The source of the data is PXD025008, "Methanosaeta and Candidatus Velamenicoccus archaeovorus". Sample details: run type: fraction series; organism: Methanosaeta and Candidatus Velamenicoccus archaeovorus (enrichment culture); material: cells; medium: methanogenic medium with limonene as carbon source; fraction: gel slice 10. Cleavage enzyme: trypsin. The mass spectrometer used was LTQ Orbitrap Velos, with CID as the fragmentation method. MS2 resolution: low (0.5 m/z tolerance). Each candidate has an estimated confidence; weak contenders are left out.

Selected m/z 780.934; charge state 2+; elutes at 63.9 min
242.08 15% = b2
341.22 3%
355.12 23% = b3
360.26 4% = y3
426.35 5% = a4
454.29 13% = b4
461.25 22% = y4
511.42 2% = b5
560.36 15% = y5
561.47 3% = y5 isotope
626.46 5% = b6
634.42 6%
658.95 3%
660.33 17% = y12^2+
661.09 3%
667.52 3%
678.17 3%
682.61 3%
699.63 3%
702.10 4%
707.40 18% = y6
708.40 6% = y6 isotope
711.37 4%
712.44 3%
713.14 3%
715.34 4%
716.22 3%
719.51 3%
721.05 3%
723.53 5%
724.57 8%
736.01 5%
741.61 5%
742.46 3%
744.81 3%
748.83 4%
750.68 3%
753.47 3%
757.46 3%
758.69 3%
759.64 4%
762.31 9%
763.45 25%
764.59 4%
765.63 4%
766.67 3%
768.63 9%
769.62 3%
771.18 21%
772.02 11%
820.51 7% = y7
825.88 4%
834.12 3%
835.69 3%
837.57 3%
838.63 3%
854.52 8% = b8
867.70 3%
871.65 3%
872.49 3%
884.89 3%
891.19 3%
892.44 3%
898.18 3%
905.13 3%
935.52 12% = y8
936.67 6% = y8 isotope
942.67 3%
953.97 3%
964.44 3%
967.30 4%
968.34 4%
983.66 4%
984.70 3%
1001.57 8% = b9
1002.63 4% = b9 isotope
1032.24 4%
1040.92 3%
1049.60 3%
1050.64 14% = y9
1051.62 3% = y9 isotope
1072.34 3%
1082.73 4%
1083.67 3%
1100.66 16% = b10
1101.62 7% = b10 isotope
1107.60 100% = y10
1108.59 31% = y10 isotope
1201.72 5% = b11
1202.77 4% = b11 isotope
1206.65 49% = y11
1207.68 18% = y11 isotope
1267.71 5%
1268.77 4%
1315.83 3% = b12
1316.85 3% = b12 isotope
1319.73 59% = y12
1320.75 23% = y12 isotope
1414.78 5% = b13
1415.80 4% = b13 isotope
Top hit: LQLVGDDLFVTNVK 99%
PTMs: none; Formula: C71H117N17O22; Intensity explained: 66%; Observed mass: 1559.853 Da; Residues the ladder does not order: L1-Q2